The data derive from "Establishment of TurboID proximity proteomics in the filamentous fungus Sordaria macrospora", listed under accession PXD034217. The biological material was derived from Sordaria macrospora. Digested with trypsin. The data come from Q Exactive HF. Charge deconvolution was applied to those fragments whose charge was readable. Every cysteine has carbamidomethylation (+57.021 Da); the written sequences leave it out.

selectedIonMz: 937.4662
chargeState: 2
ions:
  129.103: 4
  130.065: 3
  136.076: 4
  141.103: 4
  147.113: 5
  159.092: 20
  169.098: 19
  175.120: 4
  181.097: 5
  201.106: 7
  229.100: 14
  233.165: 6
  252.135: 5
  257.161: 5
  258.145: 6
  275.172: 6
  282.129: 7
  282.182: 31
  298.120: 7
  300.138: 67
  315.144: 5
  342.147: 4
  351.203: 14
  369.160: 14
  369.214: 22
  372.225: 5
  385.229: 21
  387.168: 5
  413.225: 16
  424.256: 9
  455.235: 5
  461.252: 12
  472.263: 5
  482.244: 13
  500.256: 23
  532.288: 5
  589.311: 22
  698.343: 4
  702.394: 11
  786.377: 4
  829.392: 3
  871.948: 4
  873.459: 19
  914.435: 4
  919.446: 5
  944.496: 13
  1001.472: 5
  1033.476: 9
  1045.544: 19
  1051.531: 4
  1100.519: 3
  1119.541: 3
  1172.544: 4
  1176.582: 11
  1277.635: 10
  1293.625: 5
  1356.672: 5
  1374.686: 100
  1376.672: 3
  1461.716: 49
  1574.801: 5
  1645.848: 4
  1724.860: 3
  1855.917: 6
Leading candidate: MPALSPTMTAGNIGAWQK [0.99]
Modifications: none
Molecular formula: C82H132N22O24S2
Share of listed intensity explained: 81%
Bonds covered: 16 of 17
From protein: Acetyltransferase component of pyruvate dehydrogenase complex (SMACR_09047, A0A8S8ZK53)
Position in protein: 39-56
Taxon: Sordaria macrospora
Precursor neutral mass: 1872.918 Da
Ions assigned:
147.11: y1
275.17: y2
461.25: y3
532.29: y4
589.31: y5
702.39: y6
873.46: y8
944.50: y9
1045.54: y10
1176.58: y11
1277.64: y12
1374.69: y13
1461.72: y14
1574.80: y15
1645.85: y16
871.95: y17^2
229.10: b2
300.14: b3
413.23: b4
500.26: b5
829.39: b8
1001.47: b10
1172.54: b12
129.10: y1-H2O
257.16: y2-H2O
258.15: y2-NH3
1356.67: y13-H2O
282.13: b3-H2O
482.24: b5-H2O
201.11: a2
385.23: a4
472.26: a5
141.10: internal PA-CO
169.10: internal PA
282.18: internal PAL
315.14: internal WQ
369.21: internal PALS
159.09: W immonium